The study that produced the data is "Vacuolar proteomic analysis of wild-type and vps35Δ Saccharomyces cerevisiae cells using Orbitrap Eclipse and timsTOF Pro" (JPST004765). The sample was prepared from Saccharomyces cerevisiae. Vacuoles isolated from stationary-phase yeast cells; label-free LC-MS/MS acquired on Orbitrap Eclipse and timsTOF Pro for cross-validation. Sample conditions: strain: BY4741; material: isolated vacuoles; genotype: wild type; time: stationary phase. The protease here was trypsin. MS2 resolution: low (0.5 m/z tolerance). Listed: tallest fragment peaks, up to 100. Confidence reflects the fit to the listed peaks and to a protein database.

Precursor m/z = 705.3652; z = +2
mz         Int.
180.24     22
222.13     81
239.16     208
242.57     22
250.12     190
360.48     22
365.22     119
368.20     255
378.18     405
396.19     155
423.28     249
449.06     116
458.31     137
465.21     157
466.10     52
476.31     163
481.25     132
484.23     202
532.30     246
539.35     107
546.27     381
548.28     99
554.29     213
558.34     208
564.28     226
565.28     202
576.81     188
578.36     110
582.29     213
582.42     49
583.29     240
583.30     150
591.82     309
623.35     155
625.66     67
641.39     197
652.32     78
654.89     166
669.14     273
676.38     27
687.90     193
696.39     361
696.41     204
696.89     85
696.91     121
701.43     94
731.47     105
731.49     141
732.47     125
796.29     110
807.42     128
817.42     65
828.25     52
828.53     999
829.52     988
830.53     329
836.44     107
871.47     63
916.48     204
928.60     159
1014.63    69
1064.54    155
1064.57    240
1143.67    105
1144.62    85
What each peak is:
a2	239.16
a3	368.20
b3-H2O	378.18
b3	396.19
y4-H2O	458.31
b4-H2O	465.21
b4-H2O isotope	466.10
y4	476.31
a5	554.29
y5-NH3	558.34
b5-H2O	564.28
b5	582.29
precursor-H2O^2+	696.39
y7	731.49
b8-H2O	817.42
y8	828.53
b9-H2O	916.48
y10	1014.63
y11	1143.67
y11 isotope	1144.62
Possible sequences:
1) EHESVPGVVESLK (almost certain, 99%)
Calculated mass: 1408.7198 Da
Precursor error: -2.8 ppm
Intensity explained: 37%
Backbone bonds with an ion: 5 of 12
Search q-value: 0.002
Taxon: Saccharomyces cerevisiae
Measured neutral mass: 1408.716 Da